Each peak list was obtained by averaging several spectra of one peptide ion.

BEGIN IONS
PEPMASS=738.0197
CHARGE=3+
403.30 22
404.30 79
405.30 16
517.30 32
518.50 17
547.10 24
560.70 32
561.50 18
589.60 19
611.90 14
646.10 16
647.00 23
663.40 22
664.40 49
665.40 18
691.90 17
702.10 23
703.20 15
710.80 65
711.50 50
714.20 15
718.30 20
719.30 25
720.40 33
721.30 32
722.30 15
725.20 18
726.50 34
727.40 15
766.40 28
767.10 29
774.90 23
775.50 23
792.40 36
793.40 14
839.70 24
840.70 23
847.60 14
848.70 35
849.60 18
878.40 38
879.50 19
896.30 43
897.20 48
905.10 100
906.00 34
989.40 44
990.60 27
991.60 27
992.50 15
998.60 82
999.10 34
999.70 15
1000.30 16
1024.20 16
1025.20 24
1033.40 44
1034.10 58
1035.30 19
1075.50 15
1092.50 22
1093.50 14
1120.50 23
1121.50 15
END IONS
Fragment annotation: 664.40: y6, 848.70: y8, 774.90: b14^2, 897.20: b16^2, 1033.40: b19^2, 665.40: y6 iso1, 849.60: y8 iso1
Possible identities:
  [+42.0106]-IILDC[+57.0215]DPGHDDAIAIMMAAK (good)
PTMs: acetylation on the N-terminus and carbamidomethylation on C5
Backbone bonds with an ion: 4 of 19
From protein: Pyrimidine-specific ribonucleoside hydrolase RihB (rihB, P33022)
Order taken from the database: I1-A12, I13-A14, I15-M16, M17-A19

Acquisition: Organism of origin: Escherichia coli. Fragmented by CID. Fragment masses are of low resolution, good to about 0.5 m/z.